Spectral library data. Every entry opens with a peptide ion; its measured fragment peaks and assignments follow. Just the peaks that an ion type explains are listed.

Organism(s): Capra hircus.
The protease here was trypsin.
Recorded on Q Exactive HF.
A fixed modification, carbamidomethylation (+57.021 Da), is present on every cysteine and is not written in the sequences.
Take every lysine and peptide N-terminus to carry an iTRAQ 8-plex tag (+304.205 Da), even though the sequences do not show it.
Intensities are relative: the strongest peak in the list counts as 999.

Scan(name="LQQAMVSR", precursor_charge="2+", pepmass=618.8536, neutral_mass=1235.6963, mass=[101.071, 104.053, 112.087, 158.093, 175.119, 245.124, 262.152, 361.220, 418.292, 492.258, 546.361, 563.292, 674.416, 691.356, 745.449, 802.385, 819.413, 876.485], intensity=[205, 235, 207, 279, 999, 295, 227, 188, 600, 206, 243, 364, 196, 481, 298, 305, 953, 279], label=["imm. Q", "imm. M", "imm. R-NH3", "y1-NH3", "y1", "y2-NH3", "y2", "y3", "b1", "y4", "b2", "y5", "b3", "y6", "b4", "y7-NH3", "y7", "b5"])
Match confidence: very strong, 99%

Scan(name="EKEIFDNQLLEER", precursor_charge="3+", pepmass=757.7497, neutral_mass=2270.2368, mass=[175.119, 304.162, 433.778, 434.252, 498.299, 546.285, 554.839, 685.890, 742.914, 901.474, 1016.503, 1163.569], intensity=[999, 796, 288, 651, 844, 271, 289, 241, 236, 810, 247, 355], label=["y1", "y2", "b2++", "b1", "b3++", "y4", "b4++", "b6++", "b7++", "y7", "y8", "y9"])
Match confidence: very strong, 99%

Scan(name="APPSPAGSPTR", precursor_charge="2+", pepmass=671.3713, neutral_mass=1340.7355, mass=[157.097, 175.119, 185.092, 282.145, 343.184, 348.250, 356.195, 376.246, 483.752, 517.274, 588.317, 685.362, 772.388, 852.413, 869.448, 948.486, 949.475, 966.500], intensity=[52, 59, 45, 51, 114, 105, 84, 635, 138, 44, 39, 155, 105, 46, 253, 41, 146, 999], label=["int(PS-CO)", "y1", "int(PS)", "int(PPS)", "y7++", "a1", "y3-NH3", "b1", "y10++", "y5", "y6", "y7", "y8", "y9-NH3", "y9", "y10-H2O", "y10-NH3", "y10"])
Match confidence: very strong, 99%